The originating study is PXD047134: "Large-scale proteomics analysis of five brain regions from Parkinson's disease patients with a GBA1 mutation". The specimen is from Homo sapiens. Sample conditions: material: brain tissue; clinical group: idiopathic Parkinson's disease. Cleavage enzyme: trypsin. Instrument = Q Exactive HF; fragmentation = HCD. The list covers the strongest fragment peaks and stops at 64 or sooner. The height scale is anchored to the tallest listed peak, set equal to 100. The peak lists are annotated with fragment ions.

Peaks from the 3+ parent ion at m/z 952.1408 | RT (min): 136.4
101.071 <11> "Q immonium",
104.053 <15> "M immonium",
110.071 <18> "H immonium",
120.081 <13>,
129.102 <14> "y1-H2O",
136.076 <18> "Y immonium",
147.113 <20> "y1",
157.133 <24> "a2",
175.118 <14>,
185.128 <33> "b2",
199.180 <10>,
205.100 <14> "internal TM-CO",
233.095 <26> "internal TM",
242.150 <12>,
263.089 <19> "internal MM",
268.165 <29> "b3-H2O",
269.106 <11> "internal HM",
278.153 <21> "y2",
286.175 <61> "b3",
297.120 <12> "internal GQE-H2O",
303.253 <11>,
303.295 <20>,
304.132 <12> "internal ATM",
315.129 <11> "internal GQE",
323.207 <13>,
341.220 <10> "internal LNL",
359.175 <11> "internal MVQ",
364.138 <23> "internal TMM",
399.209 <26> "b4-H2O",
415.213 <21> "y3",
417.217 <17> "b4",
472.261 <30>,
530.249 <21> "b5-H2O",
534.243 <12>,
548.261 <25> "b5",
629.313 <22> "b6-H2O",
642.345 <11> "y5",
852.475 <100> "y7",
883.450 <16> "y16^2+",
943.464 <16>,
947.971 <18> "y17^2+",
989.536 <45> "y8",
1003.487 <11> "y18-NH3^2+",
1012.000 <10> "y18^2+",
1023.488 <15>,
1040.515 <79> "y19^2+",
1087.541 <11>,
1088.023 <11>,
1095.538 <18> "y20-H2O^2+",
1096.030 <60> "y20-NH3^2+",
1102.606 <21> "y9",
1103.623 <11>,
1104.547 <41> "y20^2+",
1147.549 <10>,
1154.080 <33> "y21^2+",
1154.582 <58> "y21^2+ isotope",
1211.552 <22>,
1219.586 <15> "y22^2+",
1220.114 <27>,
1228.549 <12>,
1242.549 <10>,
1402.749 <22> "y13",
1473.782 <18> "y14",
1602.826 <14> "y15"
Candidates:
1. LATMMVQGQEYEAGGSVIHPLNLHMK: 99%
PTMs: none; Monoisotopic mass: 2853.3976 Da; Bond coverage: 19 of 25; Organism: Homo sapiens; Precursor neutral mass: 2853.401 Da; Order not fixed by the main ion series: L1-A2, G14-V17, P20-L21, N22-L23